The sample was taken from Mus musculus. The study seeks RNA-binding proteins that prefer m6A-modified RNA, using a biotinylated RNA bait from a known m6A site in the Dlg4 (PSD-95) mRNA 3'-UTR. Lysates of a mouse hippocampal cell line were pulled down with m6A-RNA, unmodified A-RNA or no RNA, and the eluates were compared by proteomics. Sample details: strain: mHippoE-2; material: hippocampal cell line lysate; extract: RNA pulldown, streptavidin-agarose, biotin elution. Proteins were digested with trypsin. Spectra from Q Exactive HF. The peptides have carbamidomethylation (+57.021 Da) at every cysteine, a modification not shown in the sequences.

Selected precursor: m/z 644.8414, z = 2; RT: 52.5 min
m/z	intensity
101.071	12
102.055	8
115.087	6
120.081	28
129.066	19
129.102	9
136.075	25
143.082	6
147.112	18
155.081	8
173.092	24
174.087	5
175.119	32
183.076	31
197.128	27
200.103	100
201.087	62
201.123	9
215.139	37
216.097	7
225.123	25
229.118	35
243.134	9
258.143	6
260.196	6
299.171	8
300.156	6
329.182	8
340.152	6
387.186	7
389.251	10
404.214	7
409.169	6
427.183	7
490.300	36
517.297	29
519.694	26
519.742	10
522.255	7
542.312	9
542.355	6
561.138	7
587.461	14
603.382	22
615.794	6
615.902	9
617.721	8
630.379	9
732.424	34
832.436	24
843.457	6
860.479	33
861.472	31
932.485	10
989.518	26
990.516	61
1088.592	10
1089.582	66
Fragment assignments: 147.112 y1 +K, 260.196 y2 +L, 732.424 y6, 860.479 y7 +Q, 989.518 y8 +E, 1088.592 y9 +V, 201.087 b2 +AE, 300.156 b3 +V, 129.102 y1-H2O, 843.457 y7-NH3, 183.076 b2-H2O, 173.092 a2, 101.071 imm. Q, 102.055 imm. E
Shortlist: {"AEVEQQKDTLK": "99%"}
Mods: none | Monoisotopic mass: 1287.6670 Da | Mass error: +0.9 ppm | Bonds covered: 6 of 10 | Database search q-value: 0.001 | Protein: Cilia- and flagella-associated protein 58 (Cfap58, B2RW38) | Protein positions: 345-355 | Protein's organism: Mus musculus | Stretches of unproven order: A1-E2, Q6-T9